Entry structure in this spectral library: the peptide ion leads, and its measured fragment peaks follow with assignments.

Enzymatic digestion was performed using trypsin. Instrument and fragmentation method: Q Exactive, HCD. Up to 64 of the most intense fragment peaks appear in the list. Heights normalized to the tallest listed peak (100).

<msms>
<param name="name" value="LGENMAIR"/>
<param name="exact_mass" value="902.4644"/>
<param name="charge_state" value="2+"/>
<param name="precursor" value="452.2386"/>
<mz>120.081 129.102 130.086 135.068 136.076 141.066 143.118 147.113 157.134 158.092 159.076 160.076 171.113 173.129 175.119 178.086 183.112 185.165 187.071 199.181 201.124 213.160 223.108 226.082 227.175 229.118 244.093 245.124 246.090 251.103 262.151 271.176 272.169 279.098 288.203 300.156 301.113 317.128 340.096 340.260 342.215 359.240 366.129 369.177 406.202 408.187 425.214 446.201 463.226 490.280 503.193 538.299 562.295 587.296 604.323 653.325 675.378 715.353 716.347 733.366 772.379 773.363 789.467 790.386</mz>
<intensity>3 8 3 3 42 4 11 3 5 13 4 9 20 3 52 14 5 10 6 44 8 3 100 3 23 3 2 9 4 10 5 8 3 4 14 3 6 5 4 3 6 27 7 3 2 7 17 3 25 21 3 25 17 7 39 50 27 4 4 18 4 8 3 78</intensity>
<ann>"" "" "" "" "" "" "a2" "" "" "y1-NH3" "" "" "b2" "" "y1" "" "" "" "" "" "" "" "" "" "" "" "" "" "" "" "" "y2-NH3" "" "" "y2" "b3" "internal GEN" "internal NMA" "" "" "y3-NH3" "y3" "" "" "" "" "" "" "" "y4" "" "" "" "y5-NH3" "y5" "" "" "y6-H2O" "" "y6" "y7-H2O" "y7-NH3" "" "y7"</ann>
</msms>
Probability: 0.99